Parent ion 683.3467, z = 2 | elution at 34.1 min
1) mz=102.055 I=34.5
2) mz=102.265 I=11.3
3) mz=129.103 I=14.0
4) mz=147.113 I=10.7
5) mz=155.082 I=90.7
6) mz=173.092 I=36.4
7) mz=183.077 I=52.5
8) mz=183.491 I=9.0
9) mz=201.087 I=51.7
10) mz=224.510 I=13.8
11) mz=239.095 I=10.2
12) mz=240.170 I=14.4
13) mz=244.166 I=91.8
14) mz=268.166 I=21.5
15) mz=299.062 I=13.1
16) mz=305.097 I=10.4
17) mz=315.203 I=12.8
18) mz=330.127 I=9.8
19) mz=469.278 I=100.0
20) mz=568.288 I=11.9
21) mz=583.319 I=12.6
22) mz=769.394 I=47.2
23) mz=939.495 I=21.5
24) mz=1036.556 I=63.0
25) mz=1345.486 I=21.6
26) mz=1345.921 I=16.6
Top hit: EAEPGLWNPGAPK (0.99)
Theoretical neutral mass: 1364.6725 Da | Matched intensity: 85% | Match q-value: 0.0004 | Source protein: DUF718 domain protein (SMACR_05414, A0A8S8ZKW3) | Species: Sordaria macrospora | Neutral mass: 1364.679 Da | Residues whose order the peaks leave open: E1-A2, G5-L6, P9-G10
Marked peaks:
| m/z | ion |
|---|---|
| 102.055 | a1 |
| 129.103 | y1-H2O |
| 147.113 | y1 |
| 155.082 | internal PG |
| 173.092 | a2 |
| 183.077 | b2-H2O |
| 201.087 | b2 |
| 244.166 | y2 |
| 268.166 | internal PGL |
| 315.203 | y3 |
| 330.127 | b3 |
| 469.278 | y5 |
| 568.288 | internal PGLWN |
| 583.319 | y6 |
| 769.394 | y7 |
| 939.495 | y9 |
| 1036.556 | y10 |

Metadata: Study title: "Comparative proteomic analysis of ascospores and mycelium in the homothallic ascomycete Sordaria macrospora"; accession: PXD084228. Sample species: Sordaria macrospora. Experimental condition: genotype: wild type; medium: SWG medium. Proteins were subjected to digestion with trypsin. Mass spectrometer Q Exactive HF, fragmentation HCD.